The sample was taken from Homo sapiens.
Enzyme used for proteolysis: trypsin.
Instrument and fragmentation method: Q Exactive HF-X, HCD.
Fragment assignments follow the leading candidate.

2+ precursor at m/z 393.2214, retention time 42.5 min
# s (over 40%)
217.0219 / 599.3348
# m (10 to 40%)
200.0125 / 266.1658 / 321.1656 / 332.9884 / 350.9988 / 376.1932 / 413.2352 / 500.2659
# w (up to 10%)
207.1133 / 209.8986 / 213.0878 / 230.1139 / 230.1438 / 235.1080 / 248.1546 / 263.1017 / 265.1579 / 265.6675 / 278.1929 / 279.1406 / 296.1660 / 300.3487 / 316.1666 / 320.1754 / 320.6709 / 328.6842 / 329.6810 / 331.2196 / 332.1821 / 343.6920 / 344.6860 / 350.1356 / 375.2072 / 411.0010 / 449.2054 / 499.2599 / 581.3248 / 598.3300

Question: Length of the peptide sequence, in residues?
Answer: Number of residues: 7.

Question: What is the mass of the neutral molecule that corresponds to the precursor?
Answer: Evaluating 2 × (m/z − 1.00728) gives 784.428 Da.

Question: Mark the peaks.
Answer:
- 266.1658: y2
- 413.2352: y3
- 500.2659: y4
- 599.3348: y5
- 248.1546: y2-H2O
- 581.3248: y5-H2O
- 350.1356: int SFD
- 449.2054: int VSFD

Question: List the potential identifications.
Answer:
1. SVVSFDK[Label:2H(4)] - secure

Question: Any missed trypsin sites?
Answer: The peptide contains none.

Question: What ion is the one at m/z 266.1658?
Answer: m/z 266.1658, ion y2, the last 2 residues (DK), charge 1+.